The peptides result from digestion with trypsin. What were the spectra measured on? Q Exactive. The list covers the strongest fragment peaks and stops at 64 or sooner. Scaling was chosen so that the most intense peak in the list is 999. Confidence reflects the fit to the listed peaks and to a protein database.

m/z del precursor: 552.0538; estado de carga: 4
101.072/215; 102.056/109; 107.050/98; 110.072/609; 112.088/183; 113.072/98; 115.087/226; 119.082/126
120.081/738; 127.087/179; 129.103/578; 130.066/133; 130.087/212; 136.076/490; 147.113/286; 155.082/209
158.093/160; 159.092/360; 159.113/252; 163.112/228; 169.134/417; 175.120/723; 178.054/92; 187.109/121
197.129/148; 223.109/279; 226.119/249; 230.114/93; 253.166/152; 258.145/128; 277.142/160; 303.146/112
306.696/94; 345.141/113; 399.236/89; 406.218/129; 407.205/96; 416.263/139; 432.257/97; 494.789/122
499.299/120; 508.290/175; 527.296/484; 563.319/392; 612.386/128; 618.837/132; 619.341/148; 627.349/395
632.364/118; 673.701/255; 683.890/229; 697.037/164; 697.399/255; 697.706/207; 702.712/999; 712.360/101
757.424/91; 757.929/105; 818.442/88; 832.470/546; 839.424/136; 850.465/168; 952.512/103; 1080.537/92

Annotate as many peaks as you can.
- Imm-Q, 101.072
- Imm-H, 110.072
- Imm-R-NH3, 112.088
- Imm-F, 120.081
- Imm-Y, 136.076
- y1-NH3, 158.093
- Imm-W, 159.092
- a2, 159.113
- y1, 175.120
- b2, 187.109
- internal PQ, 226.119
- internal SYR, 407.205
- y8^2, 494.789
- y4, 508.290
- y9^2, 563.319
- y10-NH3^2, 618.837
- y14^3, 619.341
- y10^2, 627.349
- y15^3, 673.701
- y11^2, 683.890
- y16^3, 702.712
- y12^2, 757.424
- y12^2 isotope, 757.929
- y7, 832.470
- b6, 839.424
- y13^2, 850.465
- b7, 952.512

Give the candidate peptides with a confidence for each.
VSYRWFLQHRPQVGYIR
Estimated probability: 99%